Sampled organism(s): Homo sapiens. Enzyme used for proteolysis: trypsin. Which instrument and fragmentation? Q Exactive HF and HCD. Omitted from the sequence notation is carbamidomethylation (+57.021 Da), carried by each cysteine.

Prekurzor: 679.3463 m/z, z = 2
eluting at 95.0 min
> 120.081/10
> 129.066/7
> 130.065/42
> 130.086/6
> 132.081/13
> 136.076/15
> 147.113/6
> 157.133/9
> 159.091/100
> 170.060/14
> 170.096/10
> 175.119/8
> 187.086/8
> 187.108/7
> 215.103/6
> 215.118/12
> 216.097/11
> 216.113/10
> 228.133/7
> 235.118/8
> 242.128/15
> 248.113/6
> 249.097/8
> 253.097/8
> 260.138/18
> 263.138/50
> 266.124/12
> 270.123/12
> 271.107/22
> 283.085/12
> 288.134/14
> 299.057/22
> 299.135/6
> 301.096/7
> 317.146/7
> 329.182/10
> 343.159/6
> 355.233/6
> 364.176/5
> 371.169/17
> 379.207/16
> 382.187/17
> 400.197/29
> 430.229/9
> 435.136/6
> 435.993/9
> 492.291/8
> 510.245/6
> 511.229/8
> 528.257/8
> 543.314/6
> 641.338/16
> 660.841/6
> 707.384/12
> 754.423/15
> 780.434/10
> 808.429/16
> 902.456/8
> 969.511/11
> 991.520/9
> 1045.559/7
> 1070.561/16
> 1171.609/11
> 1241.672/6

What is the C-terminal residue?
F = phenylalanine.

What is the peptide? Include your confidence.
WTTSQLLQHPF
Probability correct: 99%

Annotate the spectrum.
159.091  immonium W
263.138  y2
400.197  y3
260.138  a2
382.187  y3-H2O
371.169  b3-H2O
379.207  internal LQH
1070.561  y9
641.338  y5
754.423  y6
288.134  b2
270.123  b2-H2O
1171.609  y10
969.511  y8
120.081  immonium F
329.182  internal SQL
430.229  internal TSQL
492.291  internal LLQH
528.257  y4
511.229  y4-NH3
317.146  internal TSQ
510.245  y4-H2O
355.233  internal QLL
299.135  internal TSQ-H2O

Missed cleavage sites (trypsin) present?
Count: 0.

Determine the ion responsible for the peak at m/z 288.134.
Ion b2 is the peak at m/z 288.134: the first 2 residues (WT), charge 1+.

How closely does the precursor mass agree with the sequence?
Calc. m/z 679.3486, error -3.4 ppm.

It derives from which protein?
STE20-like serine/threonine-protein kinase (SLK, Q9H2G2), residues 281 to 291.